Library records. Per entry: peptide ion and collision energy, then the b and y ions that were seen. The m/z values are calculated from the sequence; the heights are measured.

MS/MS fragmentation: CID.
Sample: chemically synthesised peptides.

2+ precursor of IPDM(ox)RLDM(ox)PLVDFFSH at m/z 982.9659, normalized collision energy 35
390.177 7 (y3+)
537.246 40 (y4+)
652.273 47 (y5+)
714.847 7 (b12++)
751.341 20 (y6+)
788.381 73 (b13++)
820.384 100 (y13++)
857.419 80 (b7+)
861.915 13 (b14++)
864.425 7 (y7+)
877.897 53 (y14++)
905.431 13 (b15++)
926.424 27 (y15++)
961.478 53 (y8+)
1004.454 27 (b8+)
1108.513 60 (y9+)
1214.591 13 (b10+)
1313.659 40 (b11+)
1428.686 53 (b12+)
1575.755 7 (b13+)
1722.823 20 (b14+)
1809.855 13 (b15+)

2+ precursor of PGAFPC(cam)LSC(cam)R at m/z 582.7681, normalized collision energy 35
175.119 2 (y1+)
226.119 16 (b3+)
335.150 1 (y2+)
348.152 3 (y5++)
373.187 19 (b4+)
396.678 9 (y6++)
422.182 4 (y3+)
470.240 11 (b5+)
534.242 3 (y9++)
535.266 4 (y4+)
630.270 2 (b6+)
695.296 4 (y5+)
743.354 4 (b7+)
792.349 100 (y6+)
830.387 1 (b8+)
939.418 10 (y7+)
990.417 2 (b9+)
1010.455 4 (y8+)
1067.476 4 (y9+)

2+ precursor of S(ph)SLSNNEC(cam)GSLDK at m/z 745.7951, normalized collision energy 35
262.140 9 (y2+)
340.158 8 (y6++)
368.122 27 (b3+)
375.224 10 (y3+)
455.154 8 (b4+)
461.700 2 (y8++)
462.256 11 (y4+)
518.722 3 (y9++)
519.277 27 (y5+)
562.238 13 (y10++)
569.197 5 (b5+)
618.780 25 (y11++)
662.296 8 (y12++)
679.308 91 (y6+)
683.240 7 (b6+)
808.351 17 (y7+)
812.282 6 (b7+)
922.393 27 (y8+)
972.313 7 (b8+)
1029.334 1 (b9+)
1036.436 26 (y9+)
1116.366 2 (b10+)
1123.468 100 (y10+)
1229.450 4 (b11+)
1236.552 2 (y11+)
1344.477 8 (b12+)

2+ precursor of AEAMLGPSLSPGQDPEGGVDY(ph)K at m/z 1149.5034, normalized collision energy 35
390.142 12 (y2+)
403.165 1 (b4+)
505.169 10 (y3+)
516.249 4 (b5+)
573.270 6 (b6+)
604.238 3 (y4+)
661.259 5 (y5+)
670.323 3 (b7+)
671.272 3 (y12++)
714.788 1 (y13++)
718.281 19 (y6+)
757.355 6 (b8+)
847.323 2 (y7+)
863.372 15 (y16++)
870.439 14 (b9+)
891.883 36 (y17++)
944.376 89 (y8+)
948.425 8 (y18++)
957.471 25 (b10+)
1013.945 4 (y19++)
1049.464 6 (y20++)
1054.524 1 (b11+)
1059.403 16 (y9+)
1111.545 1 (b12+)
1239.604 7 (b13+)
1244.483 37 (y11+)
1341.536 100 (y12+)
1354.631 21 (b14+)
1428.568 37 (y13+)
1541.652 6 (y14+)
1580.726 4 (b16+)
1628.684 5 (y15+)
1637.748 3 (b17+)
1725.737 18 (y16+)
1782.758 20 (y17+)
1793.837 5 (b19+)
1895.842 3 (y18+)
1908.864 4 (b20+)

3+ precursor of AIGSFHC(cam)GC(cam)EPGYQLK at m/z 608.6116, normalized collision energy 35
185.128 2 (b2+)
353.200 11 (y6++)
495.700 1 (b9++)
551.319 4 (y4+)
560.221 13 (b10++)
705.393 16 (y6+)
748.326 3 (y12++)
791.842 3 (y13++)
820.353 100 (y14++)
830.361 1 (b8+)
834.436 1 (y7+)
1119.435 3 (b10+)

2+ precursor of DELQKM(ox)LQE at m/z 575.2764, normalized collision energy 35
245.077 14 (b2+)
276.119 12 (y2+)
358.161 14 (b3+)
381.179 1 (b6++)
389.203 5 (y3+)
437.721 11 (b7++)
453.242 30 (y7++)
486.219 13 (b4+)
501.750 100 (b8++)
517.763 6 (y8++)
536.238 5 (y4+)
614.314 2 (b5+)
664.333 28 (y5+)
761.350 9 (b6+)
792.392 19 (y6+)
874.434 46 (b7+)
905.476 7 (y7+)
1002.492 34 (b8+)

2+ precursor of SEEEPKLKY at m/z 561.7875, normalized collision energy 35
182.081 14 (y1+)
217.082 56 (b2+)
310.176 23 (y2+)
324.708 4 (y5++)
346.124 21 (b3+)
407.203 3 (b7++)
423.260 8 (y3+)
453.750 48 (y7++)
471.251 45 (b8++)
475.167 32 (b4+)
518.271 9 (y8++)
551.355 5 (y4+)
648.408 100 (y5+)
700.315 5 (b6+)
777.451 26 (y6+)
813.399 45 (b7+)
906.493 51 (y7+)
941.494 44 (b8+)

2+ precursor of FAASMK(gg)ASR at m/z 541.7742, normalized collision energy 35
175.119 18 (y1+)
219.113 35 (b2+)
262.151 18 (y2+)
288.167 3 (y4++)
290.150 13 (b3+)
333.188 37 (y3+)
353.687 7 (y5++)
375.684 5 (b6++)
377.182 7 (b4+)
397.203 9 (y6++)
411.202 2 (b7++)
432.721 100 (y7++)
454.718 4 (b8++)
468.240 15 (y8++)
508.222 9 (b5+)
575.326 49 (y4+)
706.366 31 (y5+)
750.360 21 (b6+)
793.398 64 (y6+)
821.397 16 (b7+)
864.436 60 (y7+)
908.429 24 (b8+)
935.473 5 (y8+)

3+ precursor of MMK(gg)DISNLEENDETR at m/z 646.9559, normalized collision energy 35
203.108 2 (y3++)
260.622 9 (y4++)
263.088 15 (b2+)
276.167 14 (y2+)
317.643 6 (y5++)
367.172 4 (b5++)
382.164 8 (y6++)
405.209 18 (y3+)
410.688 4 (b6++)
446.686 21 (y7++)
467.710 8 (b7++)
503.228 33 (y8++)
505.226 21 (b3+)
520.236 26 (y4+)
524.252 60 (b8++)
560.249 19 (y9++)
588.773 98 (b9++)
603.765 38 (y10++)
620.253 43 (b4+)
634.279 79 (y5+)
653.294 2 (b10++)
660.307 5 (y11++)
710.316 21 (b11++)
717.821 15 (y12++)
733.337 36 (b5+)
763.322 100 (y6+)
767.829 14 (b12++)
820.369 27 (b6+)
832.351 17 (b13++)
838.890 70 (y13++)
882.874 5 (b14++)
892.364 95 (y7+)
904.410 40 (y14++)
934.412 24 (b7+)
1005.448 12 (y8+)
1047.496 13 (b8+)
1119.491 3 (y9+)
1176.539 5 (b9+)
1305.581 1 (b10+)

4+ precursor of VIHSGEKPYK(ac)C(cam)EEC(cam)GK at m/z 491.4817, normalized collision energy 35
204.134 9 (y2+)
213.160 3 (b2+)
251.141 2 (b7+++)
311.629 3 (y5++)
350.219 8 (b3+)
364.165 35 (y3+)
376.208 10 (b7++)
391.644 19 (y6++)
394.549 96 (b10+++)
424.735 2 (b8++)
437.251 2 (b4+)
447.892 26 (b11+++)
476.697 16 (y7++)
506.267 13 (b9++)
509.559 2 (y12+++)
533.921 15 (b13+++)
538.569 4 (y13+++)
584.256 31 (y14+++)
587.264 5 (b14+++)
591.319 100 (b10++)
606.755 8 (y9++)
622.250 93 (y5+)
623.315 25 (b6+)
670.802 2 (y10++)
671.335 48 (b11++)
735.856 24 (b12++)
751.410 2 (b7+)
763.834 13 (y12++)
782.281 31 (y6+)
800.377 8 (b13++)
807.350 5 (y13++)

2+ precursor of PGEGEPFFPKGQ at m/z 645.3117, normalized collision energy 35
204.098 1 (y2+)
284.124 15 (b3+)
332.193 5 (y3+)
341.146 8 (b4+)
429.246 81 (y4+)
470.188 86 (b5+)
503.753 5 (y9++)
543.766 3 (b10++)
567.241 21 (b6+)
572.277 8 (b11++)
576.314 32 (y5+)
596.785 10 (y11++)
714.309 15 (b7+)
723.382 1 (y6+)
820.435 100 (y7+)
861.378 59 (b8+)
949.478 4 (y8+)
1006.499 6 (y9+)
1086.526 9 (b10+)
1135.542 2 (y10+)
1143.547 2 (b11+)
1192.563 1 (y11+)

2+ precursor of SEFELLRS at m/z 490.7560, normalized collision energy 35
217.082 29 (b2+)
244.663 6 (y4++)
262.151 18 (y2+)
309.184 3 (y5++)
364.150 10 (b3+)
375.235 19 (y3+)
382.719 22 (y6++)
438.235 100 (b7++)
447.240 3 (y7++)
606.277 9 (b5+)
617.362 19 (y5+)
719.361 10 (b6+)
764.430 60 (y6+)
875.462 7 (b7+)

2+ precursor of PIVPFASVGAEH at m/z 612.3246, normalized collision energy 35
211.144 17 (b2+)
310.213 24 (b3+)
413.178 2 (y4+)
457.722 3 (y9++)
507.256 18 (y10++)
512.246 2 (y5+)
554.334 2 (b5+)
563.798 2 (y11++)
599.278 2 (y6+)
625.371 2 (b6+)
670.315 2 (y7+)
712.403 1 (b7+)
811.471 1 (b8+)
817.384 2 (y8+)
914.437 100 (y9+)
1013.505 14 (y10+)
1068.572 2 (b11+)

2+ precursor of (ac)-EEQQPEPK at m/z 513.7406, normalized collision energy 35
244.166 35 (y2+)
299.663 2 (y5++)
301.103 7 (b2+)
363.693 7 (y6++)
373.208 5 (y3+)
428.214 63 (y7++)
429.162 21 (b3+)
470.261 100 (y4+)
557.220 69 (b4+)
598.320 29 (y5+)
654.273 5 (b5+)
726.378 11 (y6+)
783.316 25 (b6+)
855.421 12 (y7+)
880.368 2 (b7+)